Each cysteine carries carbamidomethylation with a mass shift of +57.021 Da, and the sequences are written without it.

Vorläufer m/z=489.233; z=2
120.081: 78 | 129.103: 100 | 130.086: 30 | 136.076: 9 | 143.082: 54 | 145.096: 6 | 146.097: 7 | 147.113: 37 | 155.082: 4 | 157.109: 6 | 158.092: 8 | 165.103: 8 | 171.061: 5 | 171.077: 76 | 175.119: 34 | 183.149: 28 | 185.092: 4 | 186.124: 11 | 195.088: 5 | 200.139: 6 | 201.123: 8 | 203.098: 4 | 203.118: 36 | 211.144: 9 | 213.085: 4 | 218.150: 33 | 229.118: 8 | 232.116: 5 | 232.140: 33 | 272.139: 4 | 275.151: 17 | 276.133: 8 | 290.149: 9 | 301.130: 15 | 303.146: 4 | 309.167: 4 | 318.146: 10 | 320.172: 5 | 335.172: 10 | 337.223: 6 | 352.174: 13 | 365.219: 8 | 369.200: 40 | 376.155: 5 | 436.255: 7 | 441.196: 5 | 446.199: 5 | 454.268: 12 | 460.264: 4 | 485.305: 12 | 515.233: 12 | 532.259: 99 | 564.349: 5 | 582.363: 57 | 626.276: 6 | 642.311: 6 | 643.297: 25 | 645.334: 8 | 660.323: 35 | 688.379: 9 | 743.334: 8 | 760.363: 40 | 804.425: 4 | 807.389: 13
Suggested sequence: [+26.0157]-SGFQYHGR
Conf.: 85%
Theoretical neutral mass: 976.4515 Da
Matched intensity: 49%
Bonds covered: 6 of 7
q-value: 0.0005
Peak annotations: 532.259: y4 | 120.081: immonium F | 171.077: b2 | 143.082: a2 | 369.200: y3 | 660.323: y5 | 175.119: y1 | 232.140: y2 | 643.297: y5-NH3 | 301.130: int. YH | 807.389: y6 | 352.174: y3-NH3 | 515.233: y4-NH3 | 318.146: b3 | 290.149: a3 | 136.076: immonium Y | 158.092: y1-NH3 | 276.133: int. FQ | 157.109: y1-H2O | 195.088: int. HG

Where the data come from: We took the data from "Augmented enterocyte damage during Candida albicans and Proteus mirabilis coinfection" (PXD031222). Species in the dataset: Candida albicans and Proteus mirabilis HI4320. Sample conditions: strain: HI4320; medium: KBM cell culture medium; treatment: none (unconditioned medium); time: 5 h. Protease for the digest: trypsin. For these measurements the instrument was Q Exactive HF.